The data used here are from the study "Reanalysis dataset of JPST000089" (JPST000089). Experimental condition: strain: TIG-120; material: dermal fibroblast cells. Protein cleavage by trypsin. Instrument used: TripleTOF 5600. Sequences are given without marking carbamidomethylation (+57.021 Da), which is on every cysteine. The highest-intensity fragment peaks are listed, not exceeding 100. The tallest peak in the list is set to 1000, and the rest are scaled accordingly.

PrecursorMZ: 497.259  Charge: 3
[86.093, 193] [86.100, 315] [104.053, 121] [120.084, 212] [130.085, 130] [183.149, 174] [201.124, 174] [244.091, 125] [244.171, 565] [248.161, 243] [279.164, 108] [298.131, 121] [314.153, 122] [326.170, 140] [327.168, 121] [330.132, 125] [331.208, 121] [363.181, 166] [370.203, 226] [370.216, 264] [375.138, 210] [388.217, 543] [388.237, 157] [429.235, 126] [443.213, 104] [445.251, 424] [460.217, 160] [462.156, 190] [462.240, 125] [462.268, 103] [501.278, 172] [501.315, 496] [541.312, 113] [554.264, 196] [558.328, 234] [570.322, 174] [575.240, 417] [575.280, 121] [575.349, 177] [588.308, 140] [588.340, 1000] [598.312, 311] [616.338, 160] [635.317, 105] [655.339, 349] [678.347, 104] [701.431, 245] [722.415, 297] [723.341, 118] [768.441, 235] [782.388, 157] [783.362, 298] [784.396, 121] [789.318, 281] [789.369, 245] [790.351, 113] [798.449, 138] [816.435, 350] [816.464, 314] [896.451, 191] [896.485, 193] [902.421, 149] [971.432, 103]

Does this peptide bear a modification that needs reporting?
No, there is none to report.

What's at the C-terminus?
Residue: lysine (K).

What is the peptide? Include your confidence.
* ISMQDVDLSLGSPK (99%)

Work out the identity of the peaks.
86.093 immonium L/I | 104.053 immonium M | 130.085 y1-NH3 | 201.124 b2 | 314.153 b3-H2O | 370.203 y4-H2O | 388.217 y4 | 443.213 internal DVDL | 460.217 b4 | 570.322 y6-H2O | 575.240 b5 | 588.340 y6 | 701.431 y7 | 798.449 y8-H2O | 816.435 y8 | 902.421 b8 | 971.432 b9-H2O

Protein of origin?
Neuroblast differentiation-associated protein AHNAK (AHNAK, Q09666), residues 500 to 513.